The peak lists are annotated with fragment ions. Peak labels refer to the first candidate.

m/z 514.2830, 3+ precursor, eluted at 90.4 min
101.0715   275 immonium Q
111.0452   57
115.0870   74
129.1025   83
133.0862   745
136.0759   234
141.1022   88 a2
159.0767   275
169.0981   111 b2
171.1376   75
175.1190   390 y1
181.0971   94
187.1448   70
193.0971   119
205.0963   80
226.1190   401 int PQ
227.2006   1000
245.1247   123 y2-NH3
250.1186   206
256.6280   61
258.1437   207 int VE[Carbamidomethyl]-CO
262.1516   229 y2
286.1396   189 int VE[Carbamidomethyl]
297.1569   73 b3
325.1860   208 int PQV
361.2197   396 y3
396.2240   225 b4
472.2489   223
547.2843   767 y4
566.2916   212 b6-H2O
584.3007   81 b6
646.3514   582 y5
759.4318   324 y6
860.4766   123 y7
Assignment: APQVSTPTLVE[Carbamidomethyl]VSR
ID confidence: probable, 90%
Close rivals: nothing close
Monoisotopic mass: 1539.8257 Da
Mass error: +1.0 ppm
Bonds covered: 11 of 13
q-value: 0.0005
Source protein: Albumin (ALB, P49822)
Organism: Canis lupus
Observed mass: 1539.827 Da
Order not fixed by the main ion series: A1-P2, S5-T6

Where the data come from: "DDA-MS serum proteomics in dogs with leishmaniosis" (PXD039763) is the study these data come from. Source species: Canis lupus familiaris. Digest: trypsin. These spectra were measured on Q Exactive.